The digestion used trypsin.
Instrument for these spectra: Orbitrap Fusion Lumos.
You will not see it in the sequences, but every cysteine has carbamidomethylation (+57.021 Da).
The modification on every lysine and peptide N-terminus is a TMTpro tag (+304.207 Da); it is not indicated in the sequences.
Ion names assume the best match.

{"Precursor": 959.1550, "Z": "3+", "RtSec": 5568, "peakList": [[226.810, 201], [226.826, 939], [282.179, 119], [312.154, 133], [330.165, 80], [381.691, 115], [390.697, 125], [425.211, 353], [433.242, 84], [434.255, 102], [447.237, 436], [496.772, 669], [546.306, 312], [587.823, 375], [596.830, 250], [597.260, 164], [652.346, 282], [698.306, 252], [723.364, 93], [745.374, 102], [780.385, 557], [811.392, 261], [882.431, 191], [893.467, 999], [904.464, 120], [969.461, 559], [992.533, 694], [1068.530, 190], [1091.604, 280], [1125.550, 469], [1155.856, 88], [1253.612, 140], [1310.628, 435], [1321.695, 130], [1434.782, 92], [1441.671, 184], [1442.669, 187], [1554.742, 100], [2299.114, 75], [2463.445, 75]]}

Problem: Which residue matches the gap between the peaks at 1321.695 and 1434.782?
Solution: Peak-to-peak difference 113.087; matches leucine or isoleucine (L/I), residue mass 113.084.

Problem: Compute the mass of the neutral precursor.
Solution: 2874.443 Da, where the mass equals 3 times (m/z − 1.00728).

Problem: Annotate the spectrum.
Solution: internal VTE-H2O (312.154), internal VTE (330.165), y3 (425.211), b1 (434.255), y5 (597.260), y6 (698.306), b4 (723.364), b5 (780.385), y7 (811.392), y8 (882.431), b6 (893.467), y9 (969.461), b7 (992.533), y10 (1068.530), b8 (1091.604), y11 (1125.550), y12 (1253.612), y13 (1310.628), b10 (1321.695), b11 (1434.782), y14 (1441.671), y14 isotope (1442.669), y15 (1554.742)

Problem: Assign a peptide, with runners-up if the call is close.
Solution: {"EMGTGLVVTELMGQGVSAITGDYSR": "high"}

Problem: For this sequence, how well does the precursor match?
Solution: Against the calculated m/z of 959.1549, the error is +0.1 ppm.